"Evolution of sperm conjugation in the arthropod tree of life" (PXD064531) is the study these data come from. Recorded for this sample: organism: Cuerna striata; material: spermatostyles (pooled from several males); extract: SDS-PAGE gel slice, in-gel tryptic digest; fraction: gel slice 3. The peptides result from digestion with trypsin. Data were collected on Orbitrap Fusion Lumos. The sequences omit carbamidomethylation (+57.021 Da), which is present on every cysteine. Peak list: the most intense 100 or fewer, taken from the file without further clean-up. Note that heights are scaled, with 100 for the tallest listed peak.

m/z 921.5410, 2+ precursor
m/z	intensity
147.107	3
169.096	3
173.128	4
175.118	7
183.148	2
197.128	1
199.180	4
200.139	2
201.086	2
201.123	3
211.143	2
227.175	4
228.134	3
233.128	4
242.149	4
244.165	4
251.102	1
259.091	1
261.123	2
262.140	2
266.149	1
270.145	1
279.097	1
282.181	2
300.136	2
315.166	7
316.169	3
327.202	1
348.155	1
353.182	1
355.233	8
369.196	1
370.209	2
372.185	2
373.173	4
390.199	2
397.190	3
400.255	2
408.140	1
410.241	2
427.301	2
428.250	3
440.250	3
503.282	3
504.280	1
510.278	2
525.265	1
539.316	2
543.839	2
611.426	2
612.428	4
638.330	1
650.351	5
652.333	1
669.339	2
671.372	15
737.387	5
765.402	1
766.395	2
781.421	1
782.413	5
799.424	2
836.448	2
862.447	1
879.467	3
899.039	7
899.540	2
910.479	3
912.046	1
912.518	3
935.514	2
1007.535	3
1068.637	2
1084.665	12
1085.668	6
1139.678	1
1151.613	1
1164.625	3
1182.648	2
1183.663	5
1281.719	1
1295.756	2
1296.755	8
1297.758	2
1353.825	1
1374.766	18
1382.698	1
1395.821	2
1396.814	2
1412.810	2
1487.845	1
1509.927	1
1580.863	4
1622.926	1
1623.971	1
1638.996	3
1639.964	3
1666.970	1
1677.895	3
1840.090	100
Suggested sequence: LLQIPITQVVSPDYKK
Certainty: high
Alternatives: nothing close
Modified residues: none; Elemental formula: C86H144N20O24; Theoretical neutral mass: 1841.0662 Da; Precursor mass error: +0.7 ppm; Source protein: J domain-containing protein (g.23900, A0A1B6F5N3); Location: 247-262; Neutral mass: 1841.067 Da
Ion assignments: y12 (1374.766), b3 (355.233), y6 (737.387), y5 (650.351), b2 (227.175), a2 (199.180), y10 (1164.625), y8 (935.514), y7 (836.448), y13 (1487.845)
Likely co-fragmented peptide: YPPAMLQQLQPAIQDK [z=2] - b2 (261.123), y2 (262.140), y3 (390.199), y4 (503.282), y6 (671.372), y7 (799.424), y8 (912.518), y11 (1281.719), y15 (1677.895)